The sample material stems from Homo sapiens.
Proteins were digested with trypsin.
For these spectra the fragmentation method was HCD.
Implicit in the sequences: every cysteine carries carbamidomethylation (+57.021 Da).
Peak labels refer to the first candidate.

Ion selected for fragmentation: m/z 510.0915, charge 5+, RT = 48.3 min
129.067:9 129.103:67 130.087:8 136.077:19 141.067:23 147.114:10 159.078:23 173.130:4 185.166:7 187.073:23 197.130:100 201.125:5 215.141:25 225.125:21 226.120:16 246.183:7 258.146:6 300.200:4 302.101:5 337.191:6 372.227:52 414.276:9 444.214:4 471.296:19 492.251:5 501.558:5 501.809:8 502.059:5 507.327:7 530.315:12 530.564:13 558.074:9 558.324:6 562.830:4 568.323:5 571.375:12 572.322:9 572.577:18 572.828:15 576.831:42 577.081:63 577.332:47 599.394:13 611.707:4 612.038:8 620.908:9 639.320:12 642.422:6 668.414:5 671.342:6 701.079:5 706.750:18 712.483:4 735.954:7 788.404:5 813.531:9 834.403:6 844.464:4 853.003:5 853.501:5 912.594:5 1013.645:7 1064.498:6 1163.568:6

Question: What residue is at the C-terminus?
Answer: Lysine (K)

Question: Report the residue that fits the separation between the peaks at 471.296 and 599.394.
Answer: The separation is 128.098, consistent with lysine (K) at residue mass 128.095.

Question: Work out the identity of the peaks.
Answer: {"147.114": "y1", "372.227": "y3", "471.296": "y4", "599.394": "y5", "300.200": "y5++", "712.483": "y6", "813.531": "y7", "912.594": "y8", "1013.645": "y9", "507.327": "y9++", "571.375": "y10++", "620.908": "y11++", "414.276": "y11+++", "735.954": "y13++", "853.003": "y15++", "611.707": "y16+++", "668.414": "y18+++", "706.750": "y19+++", "129.103": "y1-H2O", "130.087": "y1-NH3", "258.146": "y2-NH3", "225.125": "b2-H2O", "215.141": "a2", "302.101": "int GED", "136.077": "imm. Y", "612.038": "y16+++ iso1", "853.501": "y15++ iso1"}

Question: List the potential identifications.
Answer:
1. ELGEDGLKAYTEVKTVTIKVPQK | confident